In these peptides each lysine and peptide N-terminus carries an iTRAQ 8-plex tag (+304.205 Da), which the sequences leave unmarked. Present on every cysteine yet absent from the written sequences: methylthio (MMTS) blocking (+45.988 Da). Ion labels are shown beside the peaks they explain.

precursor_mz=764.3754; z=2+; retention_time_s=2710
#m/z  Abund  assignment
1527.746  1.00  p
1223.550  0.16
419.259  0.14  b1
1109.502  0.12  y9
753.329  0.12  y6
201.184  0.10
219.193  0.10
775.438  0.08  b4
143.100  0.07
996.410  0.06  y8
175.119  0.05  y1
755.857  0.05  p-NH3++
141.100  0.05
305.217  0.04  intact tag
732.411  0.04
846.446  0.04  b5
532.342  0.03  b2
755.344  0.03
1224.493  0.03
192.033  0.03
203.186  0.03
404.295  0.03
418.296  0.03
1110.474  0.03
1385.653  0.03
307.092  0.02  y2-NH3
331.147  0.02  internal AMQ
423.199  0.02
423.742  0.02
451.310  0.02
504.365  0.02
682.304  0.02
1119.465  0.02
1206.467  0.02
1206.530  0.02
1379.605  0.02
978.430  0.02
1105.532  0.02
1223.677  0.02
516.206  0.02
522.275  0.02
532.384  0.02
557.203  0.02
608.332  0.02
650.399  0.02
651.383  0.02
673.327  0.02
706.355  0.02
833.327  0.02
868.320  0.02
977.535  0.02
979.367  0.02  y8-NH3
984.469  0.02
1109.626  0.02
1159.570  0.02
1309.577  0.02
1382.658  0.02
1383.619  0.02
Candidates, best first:
* NLQDAMQVCR - very strong
Modifications: only the fixed ones
Chemical formula: C54[13C]7H106N19[15N]O19S3
Monoisotopic mass: 1526.7310 Da
Error: +3.4 ppm
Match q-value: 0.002
Protein match: T-complex protein 1 subunit gamma (CCT3, P49368)
Taxon: Homo sapiens
Neutral mass: 1526.736 Da
Residues the ladder does not order: Q3-D4, M6-C9

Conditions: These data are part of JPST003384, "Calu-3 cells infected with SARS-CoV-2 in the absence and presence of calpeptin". This one is from Homo sapiens. Sample details: strain: Calu-3; material: cells. The protein sample was treated with trypsin for digestion. Spectra from TripleTOF 5600.